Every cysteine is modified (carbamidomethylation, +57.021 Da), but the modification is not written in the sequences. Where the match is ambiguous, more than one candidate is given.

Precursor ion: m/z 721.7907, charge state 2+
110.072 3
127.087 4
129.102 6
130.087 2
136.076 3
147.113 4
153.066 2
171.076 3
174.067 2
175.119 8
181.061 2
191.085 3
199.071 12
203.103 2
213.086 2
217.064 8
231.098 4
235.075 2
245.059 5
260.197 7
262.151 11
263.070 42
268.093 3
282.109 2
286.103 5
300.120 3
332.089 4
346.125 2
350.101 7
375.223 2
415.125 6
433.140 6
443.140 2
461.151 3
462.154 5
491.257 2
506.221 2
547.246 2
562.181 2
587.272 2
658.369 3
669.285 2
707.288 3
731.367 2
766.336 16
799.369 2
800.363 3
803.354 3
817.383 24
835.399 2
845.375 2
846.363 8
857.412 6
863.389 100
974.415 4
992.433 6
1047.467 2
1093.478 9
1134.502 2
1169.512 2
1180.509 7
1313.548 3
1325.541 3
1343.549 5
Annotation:
immonium Y 136.076
y1 175.119
b2-CH4SO 199.071
internal TE-CO 203.103
internal TE-H2O 213.086
internal TE 231.098
a2 235.075
b2-H2O 245.059
y2 262.151
b2 263.070
b3-CH4SO 286.103
b3-H2O 332.089
b3 350.101
b4-H2O 433.140
y4 506.221
y9 2+ 547.246
b5-H2O 562.181
y5 669.285
y6 766.336
y7-H2O 845.375
y7-NH3 846.363
y7 863.389
y8-H2O 974.415
y8 992.433
y9 1093.478
y10 1180.509
Top hit: M[Oxidation]DSTEPPYS[Formyl]ESR
Confidence: 85%
Other candidates: other, probability 15%
Modified residues: oxidation on M1 and formylation on S9 | Molecular formula: C58H87N15O26S | Precursor mass error: +0.1 ppm | Intensity explained: 66% | Cleavages seen: 9 of 11 | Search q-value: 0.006 | Measured neutral mass: 1441.567 Da | Stretches of unproven order: M1-D2, S9-E10

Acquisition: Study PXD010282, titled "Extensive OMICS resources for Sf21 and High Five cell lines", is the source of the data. Organisms in this study: Spodoptera frugiperda and Trichoplusia ni. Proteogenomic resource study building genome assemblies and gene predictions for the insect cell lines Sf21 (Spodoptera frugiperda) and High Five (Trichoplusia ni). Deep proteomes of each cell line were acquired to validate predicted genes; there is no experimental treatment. Sample details: strain: Sf21; material: cells; extract: tryptic peptides, high pH reversed-phase prefractionated; method: MaxQuant Andromeda peak list, HCD FTMS. The proteins underwent trypsin digestion. The software merged each recognised isotope cluster into one peak at charge 1.